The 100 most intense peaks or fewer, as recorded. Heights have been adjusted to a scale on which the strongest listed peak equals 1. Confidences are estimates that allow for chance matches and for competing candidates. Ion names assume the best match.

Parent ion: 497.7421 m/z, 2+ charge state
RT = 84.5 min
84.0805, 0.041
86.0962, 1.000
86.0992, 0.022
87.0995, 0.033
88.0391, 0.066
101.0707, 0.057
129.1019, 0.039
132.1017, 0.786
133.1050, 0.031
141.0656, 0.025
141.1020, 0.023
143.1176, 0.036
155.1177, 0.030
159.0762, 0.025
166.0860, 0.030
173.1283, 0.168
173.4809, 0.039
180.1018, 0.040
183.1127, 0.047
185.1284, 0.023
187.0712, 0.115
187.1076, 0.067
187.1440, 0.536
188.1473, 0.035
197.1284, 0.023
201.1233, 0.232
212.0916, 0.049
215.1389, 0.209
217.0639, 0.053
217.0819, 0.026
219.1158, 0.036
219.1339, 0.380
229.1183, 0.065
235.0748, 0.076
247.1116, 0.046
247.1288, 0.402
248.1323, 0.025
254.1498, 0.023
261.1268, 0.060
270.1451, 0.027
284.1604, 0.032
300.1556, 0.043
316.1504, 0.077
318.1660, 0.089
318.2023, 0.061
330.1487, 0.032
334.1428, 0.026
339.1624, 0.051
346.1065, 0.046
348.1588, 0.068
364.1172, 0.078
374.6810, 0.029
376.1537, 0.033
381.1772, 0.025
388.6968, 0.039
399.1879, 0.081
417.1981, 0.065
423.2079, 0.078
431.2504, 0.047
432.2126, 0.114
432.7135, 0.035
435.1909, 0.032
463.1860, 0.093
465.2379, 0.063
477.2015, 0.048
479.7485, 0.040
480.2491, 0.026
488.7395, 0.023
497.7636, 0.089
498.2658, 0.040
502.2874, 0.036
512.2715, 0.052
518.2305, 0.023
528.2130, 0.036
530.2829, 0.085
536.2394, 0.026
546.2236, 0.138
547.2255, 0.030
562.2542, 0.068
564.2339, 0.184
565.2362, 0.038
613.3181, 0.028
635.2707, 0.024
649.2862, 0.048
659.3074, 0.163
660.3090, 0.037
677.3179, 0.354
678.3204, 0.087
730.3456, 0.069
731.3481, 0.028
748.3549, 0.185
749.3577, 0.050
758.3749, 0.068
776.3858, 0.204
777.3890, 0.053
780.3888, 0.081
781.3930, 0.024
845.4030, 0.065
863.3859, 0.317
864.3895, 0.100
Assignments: 132.1017 y1 +L, 247.1288 y2 +D, 318.1660 y3 +A, 431.2504 y4 +I, 201.1233 b2 +SL, 348.1588 b3 +M[Oxidation], 435.1909 b4 +S, 564.2339 b5 +E, 677.3179 b6 +I, 748.3549 b7 +A, 863.3859 b8 +D, 229.1183 y2-18, 300.1556 y3-18, 183.1127 b2-18, 284.1604 b3-64, 330.1487 b3-18, 546.2236 b5-18, 613.3181 b6-64, 659.3074 b6-18, 730.3456 b7-18, 173.1283 a2, 536.2394 a5, 488.7395 precursor-18^2, 159.0762 int AD-28, 185.1284 int IA, 187.0712 int AD, 217.0639 int M[Oxidation]S-18, 217.0819 int SE, 235.0748 int M[Oxidation]S, 261.1268 int LM[Oxidation], 346.1065 int M[Oxidation]SE-18, 364.1172 int M[Oxidation]SE, 477.2015 int LM[Oxidation]SE, 86.0962 imm(L/I), 88.0391 imm(D), 87.0995 imm(L/I) M+1, 133.1050 y1 M+1, 248.1323 y2 M+1, 547.2255 b5-18 M+1, 565.2362 b5 M+1, 660.3090 b6-18 M+1, 678.3204 b6 M+1, 731.3481 b7-18 M+1, 749.3577 b7 M+1, 864.3895 b8 M+1
Rank 1: SLM[Oxidation]SEIADL
Conf.: 99%
Mods: oxidation on M3 | Elemental formula: C41H71N9O17S | Precursor mass error: +0.8 ppm | Bond coverage: 7 of 8 | Order not fixed by the main ion series: S1-L2
Probable co-eluting peptide: TLSDIM[Oxidation]VSL (2+), giving 215.1389 b2, 219.1339 y2, 318.2023 y3, 417.1981 b4, 465.2379 y4, 530.2829 b5, 776.3858 b7

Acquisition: The origin of the sample is Homo sapiens. Recorded for this sample: run type: fraction series; strain: SK-N-MC expressing HLA-A*02:01; material: cells; health: Ewing sarcoma; treatment: interferon gamma; dose: 100 IU/mL; time: 24 h; extract: HLA class I peptides (bb7.2 immunoprecipitation); fraction: 1. No protease digestion was performed before the peptides were measured. MS2 spectra: HCD, acquired on Orbitrap Fusion.